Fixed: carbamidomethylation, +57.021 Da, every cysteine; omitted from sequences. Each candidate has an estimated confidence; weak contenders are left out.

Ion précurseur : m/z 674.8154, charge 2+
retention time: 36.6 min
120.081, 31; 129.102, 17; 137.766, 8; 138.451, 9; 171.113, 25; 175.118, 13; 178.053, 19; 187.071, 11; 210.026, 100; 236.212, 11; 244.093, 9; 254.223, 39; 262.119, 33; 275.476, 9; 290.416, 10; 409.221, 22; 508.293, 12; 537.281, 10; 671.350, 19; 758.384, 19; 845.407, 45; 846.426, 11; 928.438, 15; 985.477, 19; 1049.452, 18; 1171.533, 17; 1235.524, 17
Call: IGEGM[Oxidation]SSYVAYR
Conf.: confident, 99%
Other possibilities: none found
Elemental formula: C58H89N15O20S
Calculated mass: 1347.6129 Da
Error: +2.5 ppm
Bonds covered: 9 of 11
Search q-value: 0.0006
Neutral mass: 1347.616 Da
Order taken from the database: G4-M5, A10-Y11
Assignments:
171.113  b2
175.118  y1
244.093  int GEG
409.221  y3
508.293  y4
671.350  y5
758.384  y6
845.407  y7
985.477  y9-CH4SO
1049.452  y9
1171.533  y11-CH4SO
1235.524  y11

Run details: Peptides were generated by digestion with trypsin. Instrument and fragmentation method: Q Exactive, HCD.